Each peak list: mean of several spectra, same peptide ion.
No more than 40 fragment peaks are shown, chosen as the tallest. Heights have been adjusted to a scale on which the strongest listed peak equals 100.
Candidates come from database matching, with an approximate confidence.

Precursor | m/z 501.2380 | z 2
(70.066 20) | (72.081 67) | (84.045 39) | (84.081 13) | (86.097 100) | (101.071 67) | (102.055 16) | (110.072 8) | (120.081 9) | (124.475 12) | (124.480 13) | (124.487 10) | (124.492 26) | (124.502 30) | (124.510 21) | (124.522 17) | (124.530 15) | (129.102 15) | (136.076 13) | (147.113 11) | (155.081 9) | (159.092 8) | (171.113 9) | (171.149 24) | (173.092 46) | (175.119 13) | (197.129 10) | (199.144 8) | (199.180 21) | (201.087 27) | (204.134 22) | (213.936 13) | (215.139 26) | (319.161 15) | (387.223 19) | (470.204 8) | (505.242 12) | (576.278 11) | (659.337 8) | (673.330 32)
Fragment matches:
147.113,y1 +K
204.134,y2 +G
319.161,y3 +D
505.242,y4 +W
576.278,y5 +A
673.330,y6 +P
201.087,b2 +AE
129.102,y1-H2O
173.092,a2
470.204,internal-PAWD
70.066,P immonium
84.045,E-H2O immonium
84.081,K-NH3 immonium
101.071,Q immonium
102.055,E immonium
159.092,W immonium
First choice: AEQPAWDGK 99%
Mods: none
Elemental formula: C44H64N12O15
Calculated monoisotopic mass: 1000.4614 Da
Bonds covered: 7 of 8
From protein: Transcriptional repressor PaaX (paaX, P76086)
Protein positions: 101-109
Taxon: Escherichia coli
Order not shown by the fragments: A1-E2

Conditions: The sample derives from Escherichia coli. Fragmentation was carried out by HCD.